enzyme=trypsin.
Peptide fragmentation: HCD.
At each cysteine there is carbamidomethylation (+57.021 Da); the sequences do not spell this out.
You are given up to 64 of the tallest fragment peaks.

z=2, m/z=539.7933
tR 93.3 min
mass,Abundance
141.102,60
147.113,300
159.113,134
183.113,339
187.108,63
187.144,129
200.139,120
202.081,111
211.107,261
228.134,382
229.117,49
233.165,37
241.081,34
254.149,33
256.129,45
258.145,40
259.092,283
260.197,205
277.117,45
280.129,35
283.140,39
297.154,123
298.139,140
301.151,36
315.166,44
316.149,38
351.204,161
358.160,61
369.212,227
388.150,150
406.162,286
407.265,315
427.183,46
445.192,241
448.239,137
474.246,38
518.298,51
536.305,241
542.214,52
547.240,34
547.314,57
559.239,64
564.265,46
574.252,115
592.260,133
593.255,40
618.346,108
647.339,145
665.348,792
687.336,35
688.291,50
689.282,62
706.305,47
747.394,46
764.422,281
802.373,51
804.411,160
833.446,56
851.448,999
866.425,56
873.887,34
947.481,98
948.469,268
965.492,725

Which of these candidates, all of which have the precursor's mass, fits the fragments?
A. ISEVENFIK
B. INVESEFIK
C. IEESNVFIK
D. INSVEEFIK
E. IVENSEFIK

D (INSVEEFIK).

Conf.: high
Peak assignments: 147.113 y1+, 159.113 int. SV-CO, 187.108 int. SV, 200.139 a2+, 202.081 int. NS, 211.107 b2-NH3+, 228.134 b2+, 229.117 int. VE, 241.081 int. EE-H2O, 259.092 int. EE, 260.197 y2+, 277.117 int. EF, 283.140 int. NSV-H2O, 297.154 b3-H2O+, 298.139 b3-NH3+, 301.151 int. NSV, 315.166 b3+, 316.149 int. SVE, 358.160 int. VEE, 388.150 int. EEF-H2O, 406.162 int. EEF, 407.265 y3+, 445.192 int. SVEE, 474.246 y8-H2O++, 518.298 y4-H2O+, 536.305 y4+, 647.339 y5-H2O+, 665.348 y5+, 747.394 y6-NH3+, 764.422 y6+, 833.446 y7-H2O+, 851.448 y7+, 947.481 y8-H2O+, 948.469 y8-NH3+, 965.492 y8+